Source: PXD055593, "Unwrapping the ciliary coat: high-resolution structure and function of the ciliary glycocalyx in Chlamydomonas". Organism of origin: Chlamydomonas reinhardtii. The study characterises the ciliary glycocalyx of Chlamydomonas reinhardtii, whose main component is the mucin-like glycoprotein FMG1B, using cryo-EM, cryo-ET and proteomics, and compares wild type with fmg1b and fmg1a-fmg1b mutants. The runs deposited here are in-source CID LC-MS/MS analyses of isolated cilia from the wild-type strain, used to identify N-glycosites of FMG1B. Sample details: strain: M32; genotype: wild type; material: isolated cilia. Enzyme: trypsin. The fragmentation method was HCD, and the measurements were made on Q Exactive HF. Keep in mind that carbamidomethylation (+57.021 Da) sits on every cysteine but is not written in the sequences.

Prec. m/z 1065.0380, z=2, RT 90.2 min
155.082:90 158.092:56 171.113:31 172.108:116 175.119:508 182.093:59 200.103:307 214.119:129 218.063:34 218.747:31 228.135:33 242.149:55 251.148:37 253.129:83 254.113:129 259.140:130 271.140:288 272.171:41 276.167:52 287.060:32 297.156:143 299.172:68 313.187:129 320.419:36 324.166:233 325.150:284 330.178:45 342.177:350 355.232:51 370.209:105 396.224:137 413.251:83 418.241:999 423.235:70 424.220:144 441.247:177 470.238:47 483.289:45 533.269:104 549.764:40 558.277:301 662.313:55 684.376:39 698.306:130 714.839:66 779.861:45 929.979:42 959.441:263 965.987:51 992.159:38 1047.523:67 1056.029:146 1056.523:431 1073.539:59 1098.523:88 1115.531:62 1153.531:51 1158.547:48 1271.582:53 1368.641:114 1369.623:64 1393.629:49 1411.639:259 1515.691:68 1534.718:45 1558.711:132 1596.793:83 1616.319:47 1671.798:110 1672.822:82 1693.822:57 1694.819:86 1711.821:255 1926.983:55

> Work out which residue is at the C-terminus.
It is arginine (R).

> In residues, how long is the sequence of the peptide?
20 residues long.

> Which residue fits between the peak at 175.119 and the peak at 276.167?
Subtraction gives 101.048, which matches the residue mass of threonine (T) (101.048).

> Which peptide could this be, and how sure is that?
QAAAVIFPTDRPAEEDAATR
Probability correct: 0.99
Runners-up: -

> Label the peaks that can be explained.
{"175.119": "y1 +R", "276.167": "y2 +T", "418.241": "y4 +AA", "533.269": "y5 +D", "662.313": "y6 +E", "959.441": "y9 +PAE", "1115.531": "y10 +R", "558.277": "y10^2+", "714.839": "y13^2+ +PTD", "929.979": "y17^2+", "200.103": "b2 +QA", "271.140": "b3 +A", "342.177": "b4 +A", "441.247": "b5 +V", "1596.793": "b15", "1711.821": "b16 +D", "158.092": "y1-17", "259.140": "y2-17", "330.178": "y3-17", "1098.523": "y10-17", "549.764": "y10-17^2+", "1411.639": "y13-17", "1558.711": "y14-17", "779.861": "y14-17^2+", "1671.798": "y15-17", "182.093": "b2-18", "253.129": "b3-18", "254.113": "b3-17", "324.166": "b4-18", "325.150": "b4-17", "423.235": "b5-18", "424.220": "b5-17", "684.376": "b7-17", "1693.822": "b16-18", "1694.819": "b16-17", "172.108": "a2", "413.251": "a5", "1056.029": "precursor-18^2+", "1056.523": "precursor-17^2+", "171.113": "int. AV", "214.119": "int. AAA", "242.149": "int. AAV", "313.187": "int. AAAV", "355.232": "int. AAVI", "470.238": "int. PTDR"}

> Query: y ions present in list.
y1, y2, y4, y5, y6, y9, y10, y13 and y17.